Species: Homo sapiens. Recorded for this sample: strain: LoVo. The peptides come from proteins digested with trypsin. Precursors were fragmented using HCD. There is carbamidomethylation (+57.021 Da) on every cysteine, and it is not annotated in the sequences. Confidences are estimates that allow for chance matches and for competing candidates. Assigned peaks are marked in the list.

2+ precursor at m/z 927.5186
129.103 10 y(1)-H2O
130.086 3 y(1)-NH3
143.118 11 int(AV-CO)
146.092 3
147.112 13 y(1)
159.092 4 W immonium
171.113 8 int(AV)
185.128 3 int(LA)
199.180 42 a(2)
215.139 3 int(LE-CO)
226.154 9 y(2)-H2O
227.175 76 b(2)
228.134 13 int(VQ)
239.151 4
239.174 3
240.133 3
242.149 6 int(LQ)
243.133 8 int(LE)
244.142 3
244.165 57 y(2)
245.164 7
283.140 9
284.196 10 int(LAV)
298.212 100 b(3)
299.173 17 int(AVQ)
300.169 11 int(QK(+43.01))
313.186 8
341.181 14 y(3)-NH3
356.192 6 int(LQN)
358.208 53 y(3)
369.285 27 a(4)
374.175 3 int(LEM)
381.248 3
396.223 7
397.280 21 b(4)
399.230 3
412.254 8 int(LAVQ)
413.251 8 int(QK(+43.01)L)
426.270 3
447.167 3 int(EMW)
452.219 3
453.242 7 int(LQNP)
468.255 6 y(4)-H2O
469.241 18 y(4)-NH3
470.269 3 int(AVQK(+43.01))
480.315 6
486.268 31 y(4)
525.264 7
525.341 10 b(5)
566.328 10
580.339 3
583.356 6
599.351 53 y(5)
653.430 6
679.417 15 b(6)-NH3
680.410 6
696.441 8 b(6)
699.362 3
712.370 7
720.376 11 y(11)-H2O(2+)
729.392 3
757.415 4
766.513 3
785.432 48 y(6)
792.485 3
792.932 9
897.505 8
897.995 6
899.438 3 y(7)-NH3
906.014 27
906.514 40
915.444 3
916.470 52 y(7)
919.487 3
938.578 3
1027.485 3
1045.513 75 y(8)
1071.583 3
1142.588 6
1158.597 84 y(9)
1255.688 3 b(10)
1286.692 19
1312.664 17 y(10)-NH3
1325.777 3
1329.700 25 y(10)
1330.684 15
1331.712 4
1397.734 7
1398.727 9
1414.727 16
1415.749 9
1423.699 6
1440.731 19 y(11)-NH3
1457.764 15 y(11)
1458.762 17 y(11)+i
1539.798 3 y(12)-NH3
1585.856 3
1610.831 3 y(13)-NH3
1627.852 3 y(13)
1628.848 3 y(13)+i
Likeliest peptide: LLAVQK(+43.01)LEMWLQNPK - 99%
Modified residues: carbamylation on K6
Theoretical neutral mass: 1853.0233 Da
Precursor error: -0.4 ppm
Matched intensity: 77%
Backbone bonds with an ion: 13 of 14
Protein match: Integrator complex subunit 1 (INTS1, Q8N201)
Species: Homo sapiens
Observed mass: 1853.023 Da